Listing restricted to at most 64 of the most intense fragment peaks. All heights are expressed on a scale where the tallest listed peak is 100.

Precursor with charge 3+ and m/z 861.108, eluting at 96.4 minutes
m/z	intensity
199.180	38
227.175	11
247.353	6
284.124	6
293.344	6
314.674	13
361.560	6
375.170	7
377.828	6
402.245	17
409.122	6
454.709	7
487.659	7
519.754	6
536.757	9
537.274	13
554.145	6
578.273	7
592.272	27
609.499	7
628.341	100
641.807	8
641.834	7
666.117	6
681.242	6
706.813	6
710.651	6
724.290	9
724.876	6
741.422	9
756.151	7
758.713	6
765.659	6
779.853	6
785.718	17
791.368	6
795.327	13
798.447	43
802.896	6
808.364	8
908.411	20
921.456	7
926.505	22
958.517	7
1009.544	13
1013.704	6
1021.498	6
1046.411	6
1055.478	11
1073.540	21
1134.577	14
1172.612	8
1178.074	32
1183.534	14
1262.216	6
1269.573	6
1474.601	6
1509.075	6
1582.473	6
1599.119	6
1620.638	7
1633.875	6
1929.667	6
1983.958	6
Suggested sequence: ILPADSEHSAIFQVM[Oxidation]QGLPEGGLR - 90%
Modified residues: oxidation on M15
Elemental formula: C113H181N31O36S
Theoretical neutral mass: 2580.3006 Da
Cleavages seen: 10 of 23
Measured neutral mass: 2580.302 Da
Stretches of unproven order: P3-A10, F12-Q13, P19-E20, G21-R24
Annotation:
- 628.341: y_6
- 798.447: y_8
- 199.180: a_2
- 1178.074: y_22(2+)
- 926.505: y_9
- 1073.540: y_10
- 785.718: y_22(3+)
- 402.245: y_4
- 1134.577: b_11
- 314.674: y_6(2+)
- 537.274: y_10(2+)
- 1009.544: y_10-CH4SO
- 227.175: b_2
- 741.422: y_7
- 1172.612: y_11
- 641.834: y_12-H2O(2+)
- 375.170: int QVM[Oxidation]
- 284.124: int PAD
- 1021.498: b_10

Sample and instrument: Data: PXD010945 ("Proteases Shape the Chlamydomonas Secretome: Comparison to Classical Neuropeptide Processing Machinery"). The sample originates from Chlamydomonas reinhardtii. The sample: material: soluble secretome of mating gametes; extract: SDS-PAGE gel slice, tryptic digest. Protein cleavage by trypsin. MS used: Orbitrap Fusion.